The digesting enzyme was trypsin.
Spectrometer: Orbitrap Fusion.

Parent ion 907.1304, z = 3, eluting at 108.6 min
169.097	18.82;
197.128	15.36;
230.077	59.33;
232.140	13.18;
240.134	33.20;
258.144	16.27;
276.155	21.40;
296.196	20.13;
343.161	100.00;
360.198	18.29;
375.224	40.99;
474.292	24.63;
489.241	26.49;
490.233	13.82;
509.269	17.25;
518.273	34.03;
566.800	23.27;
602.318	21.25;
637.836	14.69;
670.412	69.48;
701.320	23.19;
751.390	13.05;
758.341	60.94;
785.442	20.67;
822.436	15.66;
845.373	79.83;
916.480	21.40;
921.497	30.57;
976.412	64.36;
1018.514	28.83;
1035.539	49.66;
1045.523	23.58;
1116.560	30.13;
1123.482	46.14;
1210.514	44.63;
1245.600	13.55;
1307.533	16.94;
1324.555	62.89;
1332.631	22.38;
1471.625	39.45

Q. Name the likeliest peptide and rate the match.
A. QVAMHIAAVNPAALSEAEMDPVVVEK (confidence 0.99)

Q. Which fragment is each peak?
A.
m/z 276.155: y(2)
m/z 375.224: y(3)
m/z 474.292: y(4)
m/z 670.412: y(6)
m/z 785.442: y(7)
m/z 916.480: y(8)
m/z 1045.523: y(9)
m/z 1116.560: y(10)
m/z 1245.600: y(11)
m/z 1332.631: y(12)
m/z 751.390: b(7)
m/z 822.436: b(8)
m/z 921.497: b(9)
m/z 1035.539: b(10)
m/z 518.273: b(10) 2+
m/z 566.800: b(11) 2+
m/z 602.318: b(12) 2+
m/z 637.836: b(13) 2+
m/z 258.144: y(2)-H2O
m/z 1018.514: b(10)-NH3
m/z 509.269: b(10)-H2O 2+
m/z 169.097: int(PA)
m/z 197.128: int(PV)
m/z 240.134: int(PAA)
m/z 296.196: int(PVV)

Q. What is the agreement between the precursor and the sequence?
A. With a calculated m/z of 907.1313, the error comes to -1.0 ppm.